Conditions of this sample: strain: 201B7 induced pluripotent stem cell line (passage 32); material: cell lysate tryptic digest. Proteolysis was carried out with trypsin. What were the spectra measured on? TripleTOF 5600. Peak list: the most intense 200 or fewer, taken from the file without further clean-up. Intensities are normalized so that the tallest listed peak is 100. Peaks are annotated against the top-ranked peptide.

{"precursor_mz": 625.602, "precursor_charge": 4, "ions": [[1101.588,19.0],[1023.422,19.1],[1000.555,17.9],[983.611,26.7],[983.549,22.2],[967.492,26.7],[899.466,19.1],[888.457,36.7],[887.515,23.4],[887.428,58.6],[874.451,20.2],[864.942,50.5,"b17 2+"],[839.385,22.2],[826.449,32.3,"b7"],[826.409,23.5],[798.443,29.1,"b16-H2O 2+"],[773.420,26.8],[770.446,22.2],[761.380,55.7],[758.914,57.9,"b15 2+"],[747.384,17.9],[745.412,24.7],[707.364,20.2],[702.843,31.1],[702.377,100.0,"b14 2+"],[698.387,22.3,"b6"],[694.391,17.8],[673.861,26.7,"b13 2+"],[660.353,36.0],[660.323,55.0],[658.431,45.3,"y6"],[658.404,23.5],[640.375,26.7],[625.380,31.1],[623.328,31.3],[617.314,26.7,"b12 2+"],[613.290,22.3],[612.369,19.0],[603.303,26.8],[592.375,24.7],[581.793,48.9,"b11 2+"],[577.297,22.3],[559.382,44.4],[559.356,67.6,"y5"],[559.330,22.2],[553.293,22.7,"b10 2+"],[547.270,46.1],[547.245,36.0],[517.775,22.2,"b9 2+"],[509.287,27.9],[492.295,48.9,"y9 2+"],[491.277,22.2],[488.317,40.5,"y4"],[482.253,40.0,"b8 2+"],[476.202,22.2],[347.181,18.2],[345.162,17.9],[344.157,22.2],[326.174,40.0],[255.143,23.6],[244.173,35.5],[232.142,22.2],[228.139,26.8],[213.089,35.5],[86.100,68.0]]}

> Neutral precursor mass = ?
That works out to 2498.379 Da: (m/z − 1.00728) × 4.

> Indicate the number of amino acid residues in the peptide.
24 residues in total.

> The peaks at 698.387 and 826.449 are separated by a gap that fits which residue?
That is a gap of 128.062, so it matches glutamine (Q) (residue mass 128.059).

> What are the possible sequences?
  RDELLAQHAAGALGLPDLVAVLTR - 0.99

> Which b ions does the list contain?
b6, b7, b8, b9, b10, b11, b12, b13, b14, b15 and b17.

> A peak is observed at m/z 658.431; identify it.
Peak m/z 658.431 -> y6: the last 6 residues (VAVLTR), charge 1+.